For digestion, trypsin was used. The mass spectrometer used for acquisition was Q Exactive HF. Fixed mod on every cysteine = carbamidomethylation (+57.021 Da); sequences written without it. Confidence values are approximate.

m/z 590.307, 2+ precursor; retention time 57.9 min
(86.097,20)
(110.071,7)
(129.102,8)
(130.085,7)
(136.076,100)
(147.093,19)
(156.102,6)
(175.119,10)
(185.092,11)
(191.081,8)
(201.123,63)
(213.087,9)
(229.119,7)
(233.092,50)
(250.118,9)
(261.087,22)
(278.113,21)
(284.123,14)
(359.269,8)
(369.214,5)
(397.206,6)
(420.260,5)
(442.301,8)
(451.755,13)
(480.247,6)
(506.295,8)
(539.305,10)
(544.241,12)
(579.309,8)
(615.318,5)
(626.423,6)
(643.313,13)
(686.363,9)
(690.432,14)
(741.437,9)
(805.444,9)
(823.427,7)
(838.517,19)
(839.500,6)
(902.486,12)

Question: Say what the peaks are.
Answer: 359.269 y3; 506.295 y4; 690.432 y6; 805.444 y7; 902.486 y8; 451.755 y8++; 278.113 b2; 129.102 y1-H2O; 130.085 y1-NH3; 442.301 y4-CH4SO; 626.423 y6-CH4SO; 261.087 b2-NH3; 250.118 a2; 185.092 int PD-CO; 213.087 int PD; 284.123 int PDA; 397.206 int PDAI; 544.241 int PDAIM(+15.99); 643.313 int PDAIM(+15.99)V; 86.097 L/I immonium; 136.076 Y immonium

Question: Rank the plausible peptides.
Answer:
1. YNPDAIM(+15.99)VIK	0.99

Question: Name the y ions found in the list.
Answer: y3, y4, y6, y7 and y8.

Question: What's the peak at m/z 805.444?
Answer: m/z 805.444 is labelled y7, which refers to the last 7 residues (DAIMVIK), charge 1+.

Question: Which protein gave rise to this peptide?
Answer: UDP-glucose 6-dehydrogenase (cps2K, Q9ZIH8, Streptococcus pneumoniae), residues 107 to 116.

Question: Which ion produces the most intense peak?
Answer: Ion Y immonium is the peak at m/z 136.076: the immonium ion of tyrosine.